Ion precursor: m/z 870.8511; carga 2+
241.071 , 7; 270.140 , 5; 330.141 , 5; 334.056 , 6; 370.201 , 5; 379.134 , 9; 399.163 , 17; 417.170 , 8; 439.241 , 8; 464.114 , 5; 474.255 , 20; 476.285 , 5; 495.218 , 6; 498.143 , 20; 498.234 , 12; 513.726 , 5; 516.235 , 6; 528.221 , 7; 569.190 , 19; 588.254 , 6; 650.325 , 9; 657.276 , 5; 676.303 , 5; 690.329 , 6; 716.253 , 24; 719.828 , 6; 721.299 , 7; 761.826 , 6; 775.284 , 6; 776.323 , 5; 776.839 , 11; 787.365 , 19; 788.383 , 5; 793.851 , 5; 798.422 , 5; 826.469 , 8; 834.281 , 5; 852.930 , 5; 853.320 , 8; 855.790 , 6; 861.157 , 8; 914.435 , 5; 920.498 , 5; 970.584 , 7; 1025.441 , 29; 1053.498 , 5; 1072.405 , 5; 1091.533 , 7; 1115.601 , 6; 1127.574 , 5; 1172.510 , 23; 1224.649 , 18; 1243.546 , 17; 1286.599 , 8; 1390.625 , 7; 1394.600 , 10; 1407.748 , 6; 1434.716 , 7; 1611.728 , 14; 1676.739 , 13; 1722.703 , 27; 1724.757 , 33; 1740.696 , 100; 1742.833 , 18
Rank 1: C(cys)QFAFYGGESGYHR
Match probability: 40%
Runners-up: n/a
Peak assignments:
| m/z | ion |
|---|---|
| 334.06 | b2-17 |
| 498.14 | b3 |
| 716.25 | b5 |
| 775.28 | b13-17(2+) |
| 1025.44 | y9 |
| 1172.51 | y10 |
| 1243.55 | y11 |
| 1390.63 | y12 |
| 1740.70 | precursor |

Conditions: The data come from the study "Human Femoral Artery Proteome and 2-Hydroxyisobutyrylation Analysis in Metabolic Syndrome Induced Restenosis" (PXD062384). Taxonomy: Homo sapiens. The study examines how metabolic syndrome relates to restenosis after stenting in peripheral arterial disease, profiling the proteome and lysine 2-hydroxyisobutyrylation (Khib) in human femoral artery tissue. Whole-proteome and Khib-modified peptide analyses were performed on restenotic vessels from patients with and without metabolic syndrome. The digestion used trypsin. Acquisition instrument: timsTOF Pro. Charge deconvolution was applied to those fragments whose charge was readable.